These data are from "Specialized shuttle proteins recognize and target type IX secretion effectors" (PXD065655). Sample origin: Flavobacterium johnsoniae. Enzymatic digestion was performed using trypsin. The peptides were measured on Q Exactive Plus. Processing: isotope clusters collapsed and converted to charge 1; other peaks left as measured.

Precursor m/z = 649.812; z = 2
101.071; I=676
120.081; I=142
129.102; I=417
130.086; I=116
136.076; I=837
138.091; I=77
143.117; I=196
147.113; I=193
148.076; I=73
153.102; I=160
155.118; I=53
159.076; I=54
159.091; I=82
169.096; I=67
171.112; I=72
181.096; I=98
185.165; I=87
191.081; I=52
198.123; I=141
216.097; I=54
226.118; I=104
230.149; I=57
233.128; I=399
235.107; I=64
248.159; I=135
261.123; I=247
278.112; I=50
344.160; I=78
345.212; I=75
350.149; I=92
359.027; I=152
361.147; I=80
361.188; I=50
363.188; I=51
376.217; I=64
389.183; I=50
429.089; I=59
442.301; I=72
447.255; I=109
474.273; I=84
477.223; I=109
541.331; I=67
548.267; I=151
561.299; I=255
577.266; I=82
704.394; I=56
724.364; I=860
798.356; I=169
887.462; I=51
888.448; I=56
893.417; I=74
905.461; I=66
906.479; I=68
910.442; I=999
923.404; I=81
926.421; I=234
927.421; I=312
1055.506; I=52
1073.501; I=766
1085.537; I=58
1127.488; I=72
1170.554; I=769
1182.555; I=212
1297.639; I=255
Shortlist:
  [+57.0215]-APYWYNAQTK: 85%
Modified residues: carbamidomethylation on the N-terminus; Calculated mass: 1297.6091 Da
Ion assignments:
101.071	a1
129.102	y1-H2O
130.086	y1-NH3
136.076	immonium Y
147.113	y1
159.091	immonium W
198.123	a2
226.118	b2
230.149	y2-H2O
233.128	int PY-CO
248.159	y2
261.123	int PY
278.112	int YN
350.149	int YW
361.188	a3
376.217	y3
389.183	b3
447.255	y4
561.299	y5
577.266	y9-NH3++
724.364	y6
893.417	y7-NH3
910.442	y7
923.404	b7
1055.506	y8-H2O
1073.501	y8
1170.554	y9